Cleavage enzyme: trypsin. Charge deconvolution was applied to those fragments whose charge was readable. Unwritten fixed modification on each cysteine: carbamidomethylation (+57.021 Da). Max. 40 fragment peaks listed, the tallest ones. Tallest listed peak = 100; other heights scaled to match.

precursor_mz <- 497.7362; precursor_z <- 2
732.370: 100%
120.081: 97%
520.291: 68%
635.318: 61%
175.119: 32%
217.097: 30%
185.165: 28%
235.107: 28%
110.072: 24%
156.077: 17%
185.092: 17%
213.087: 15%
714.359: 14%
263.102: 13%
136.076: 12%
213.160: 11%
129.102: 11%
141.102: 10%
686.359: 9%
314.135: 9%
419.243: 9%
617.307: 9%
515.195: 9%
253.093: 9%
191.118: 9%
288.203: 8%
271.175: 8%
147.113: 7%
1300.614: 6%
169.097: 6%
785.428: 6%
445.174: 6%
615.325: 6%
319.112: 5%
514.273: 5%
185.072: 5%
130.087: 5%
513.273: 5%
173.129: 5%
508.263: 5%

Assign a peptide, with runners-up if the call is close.
1. FDPDTMIR | 99%

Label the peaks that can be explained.
120.081: imm. F; 175.119: y1; 185.092: int. DP-CO; 213.087: int. DP; 235.107: a2; 263.102: b2; 271.175: y2-NH3; 288.203: y2; 314.135: int. PDT; 419.243: y3; 445.174: int. PDTM; 520.291: y4; 617.307: y5-H2O; 635.318: y5; 714.359: y6-H2O; 732.370: y6

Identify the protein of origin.
SFRICE_000037 (SFRICE_000037, A0A2H1V5Q0, Spodoptera frugiperda), residues 739 to 746 (shared; other genes: 1).

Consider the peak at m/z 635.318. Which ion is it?
It is y5 at m/z 635.318: the last 5 residues (DTMIR), charge 1+.

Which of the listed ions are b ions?
b2.